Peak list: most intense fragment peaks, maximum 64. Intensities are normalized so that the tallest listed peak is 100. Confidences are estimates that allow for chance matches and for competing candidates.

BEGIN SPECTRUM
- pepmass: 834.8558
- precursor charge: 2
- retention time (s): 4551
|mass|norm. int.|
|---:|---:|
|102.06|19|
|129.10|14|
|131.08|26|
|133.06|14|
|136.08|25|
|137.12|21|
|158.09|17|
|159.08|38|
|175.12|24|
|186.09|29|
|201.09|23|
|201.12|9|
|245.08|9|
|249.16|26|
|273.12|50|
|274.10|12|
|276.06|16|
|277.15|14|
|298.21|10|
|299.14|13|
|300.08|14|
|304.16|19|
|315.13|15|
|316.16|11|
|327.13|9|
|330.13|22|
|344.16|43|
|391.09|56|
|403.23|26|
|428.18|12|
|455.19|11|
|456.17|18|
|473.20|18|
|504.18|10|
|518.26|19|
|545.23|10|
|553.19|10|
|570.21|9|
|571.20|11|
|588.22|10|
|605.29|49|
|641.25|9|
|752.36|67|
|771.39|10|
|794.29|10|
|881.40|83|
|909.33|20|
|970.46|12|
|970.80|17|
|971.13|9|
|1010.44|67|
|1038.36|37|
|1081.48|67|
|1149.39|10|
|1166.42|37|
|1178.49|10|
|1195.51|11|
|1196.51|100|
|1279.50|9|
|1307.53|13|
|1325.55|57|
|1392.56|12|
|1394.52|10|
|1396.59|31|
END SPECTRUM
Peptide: SANAEDAQ(deam)EFSDVER (99%)
Mods: deamidation on Q8
Formula: C67H101N19O31
Mass error: +3.6 ppm
Cleavages seen: 13 of 14
From protein: Protein S100-A14 (S100A14, Q9HCY8)
Residues: 6-20
Taxon: Homo sapiens
Neutral mass: 1667.697 Da
Peaks accounted for:
  102.06 imm. E
  131.08 a2+
  158.09 y1-NH3+
  159.08 b2+
  175.12 y1+
  186.09 int(AN)
  201.09 int(AE)
  245.08 int(ED)
  273.12 b3+
  304.16 y2+
  315.13 int(NAE)
  316.16 a4+
  327.13 b4-NH3+
  330.13 int(AQ(deam)E)
  344.16 b4+
  403.23 y3+
  455.19 b5-H2O+
  456.17 b5-NH3+
  473.20 b5+
  518.26 y4+
  570.21 b6-H2O+
  571.20 b6-NH3+
  588.22 b6+
  605.29 y5+
  641.25 b7-H2O+
  752.36 y6+
  881.40 y7+
  1010.44 y8+
  1081.48 y9+
  1178.49 y10-H2O+
  1196.51 y10+
  1307.53 y11-H2O+
  1325.55 y11+
  1396.59 y12+

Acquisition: Sample source (organism): Homo sapiens. The protease used was trypsin. The experiment used HCD for fragmentation.